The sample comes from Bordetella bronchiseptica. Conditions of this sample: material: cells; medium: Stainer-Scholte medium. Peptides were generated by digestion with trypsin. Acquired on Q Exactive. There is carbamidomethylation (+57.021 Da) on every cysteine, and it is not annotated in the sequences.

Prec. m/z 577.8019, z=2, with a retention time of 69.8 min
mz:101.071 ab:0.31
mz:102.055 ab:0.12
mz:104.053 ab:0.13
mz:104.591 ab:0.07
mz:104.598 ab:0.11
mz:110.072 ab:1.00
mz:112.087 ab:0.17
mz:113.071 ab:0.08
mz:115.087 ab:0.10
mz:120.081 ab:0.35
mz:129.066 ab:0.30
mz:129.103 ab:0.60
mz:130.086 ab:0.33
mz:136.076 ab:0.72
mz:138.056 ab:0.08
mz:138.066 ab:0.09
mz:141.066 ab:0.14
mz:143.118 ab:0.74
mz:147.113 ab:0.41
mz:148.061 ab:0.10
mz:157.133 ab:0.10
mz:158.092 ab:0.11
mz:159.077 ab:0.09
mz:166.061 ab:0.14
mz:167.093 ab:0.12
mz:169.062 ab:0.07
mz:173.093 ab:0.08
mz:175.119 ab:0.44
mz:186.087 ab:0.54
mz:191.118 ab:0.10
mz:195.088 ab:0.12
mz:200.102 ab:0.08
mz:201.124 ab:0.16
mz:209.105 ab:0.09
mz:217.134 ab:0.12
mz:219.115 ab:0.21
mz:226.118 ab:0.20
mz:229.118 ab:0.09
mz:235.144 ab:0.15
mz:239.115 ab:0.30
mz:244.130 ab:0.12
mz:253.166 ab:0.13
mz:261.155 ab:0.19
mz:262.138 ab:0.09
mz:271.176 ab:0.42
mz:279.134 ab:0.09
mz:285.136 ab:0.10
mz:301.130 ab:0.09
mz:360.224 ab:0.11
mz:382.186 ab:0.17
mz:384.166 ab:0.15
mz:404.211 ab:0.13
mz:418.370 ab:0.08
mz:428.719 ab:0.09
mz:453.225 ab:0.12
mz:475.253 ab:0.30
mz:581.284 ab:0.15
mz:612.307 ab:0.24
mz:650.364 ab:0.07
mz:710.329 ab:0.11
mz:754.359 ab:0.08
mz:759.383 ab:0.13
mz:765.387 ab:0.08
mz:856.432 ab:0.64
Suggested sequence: GAGIPFHAGAEK (high)
PTMs: none
Elemental formula: C52H79N15O15
Calculated monoisotopic mass: 1153.5880 Da
Mass error: +1.1 ppm
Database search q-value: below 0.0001
Organism: Bordetella bronchiseptica
Stretches of unproven order: G1-A2, G9-E11
Annotated peaks: 101.07 (a2), 102.06 (imm E), 110.07 (imm H), 120.08 (imm F), 129.07 (b2), 129.10 (y1-H2O), 130.09 (y1-NH3), 147.11 (y1), 158.09 (a3), 186.09 (b3), 200.10 (int. AGA), 382.19 (int. PFH), 404.21 (y4), 428.72 (y8 2+), 453.23 (int. PFHA), 475.25 (y5), 581.28 (int. PFHAGA), 612.31 (y6), 759.38 (y7), 856.43 (y8)